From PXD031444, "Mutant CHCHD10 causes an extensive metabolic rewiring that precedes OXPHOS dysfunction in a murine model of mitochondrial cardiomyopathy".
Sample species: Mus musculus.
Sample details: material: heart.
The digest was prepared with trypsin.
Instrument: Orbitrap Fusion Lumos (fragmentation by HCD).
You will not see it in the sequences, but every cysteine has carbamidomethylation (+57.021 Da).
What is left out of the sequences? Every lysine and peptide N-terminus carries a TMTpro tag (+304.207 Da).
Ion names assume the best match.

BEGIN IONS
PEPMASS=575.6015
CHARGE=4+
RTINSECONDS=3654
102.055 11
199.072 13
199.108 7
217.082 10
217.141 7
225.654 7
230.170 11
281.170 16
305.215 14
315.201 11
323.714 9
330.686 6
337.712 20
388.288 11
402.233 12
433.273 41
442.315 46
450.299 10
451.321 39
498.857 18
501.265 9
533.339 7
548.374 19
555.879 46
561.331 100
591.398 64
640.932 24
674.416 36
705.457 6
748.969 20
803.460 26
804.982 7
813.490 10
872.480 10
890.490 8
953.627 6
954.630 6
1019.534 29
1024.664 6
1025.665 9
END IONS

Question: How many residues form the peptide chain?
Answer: 12 amino acid residues.

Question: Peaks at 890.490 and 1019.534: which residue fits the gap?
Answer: The gap comes to 129.044. The residue that fits is glutamate (E), residue mass 129.043.

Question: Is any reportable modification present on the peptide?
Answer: No, nothing to report.

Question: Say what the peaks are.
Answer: 561.331 is b2, 591.398 is y5++, 555.879 is y4++, 442.315 is y2++, 433.273 is b1, 451.321 is y1, 674.416 is b3, 1019.534 is b6, 803.460 is b4, 640.932 is y6++, 748.969 is y8++, 498.857 is y3++, 305.215 is tag ion, 199.072 is internal-ES-H2O, 102.055 is imm. E, 872.480 is b5-H2O, 217.082 is internal-ES, 813.490 is y9++, 890.490 is b5, 804.982 is y9-NH3++, 533.339 is a2, 705.457 is y7++

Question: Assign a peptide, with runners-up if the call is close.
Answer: QQIESEVANLKK (prob. 99%)

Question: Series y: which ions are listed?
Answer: y1, y2, y3, y4, y5, y6, y7, y8 and y9.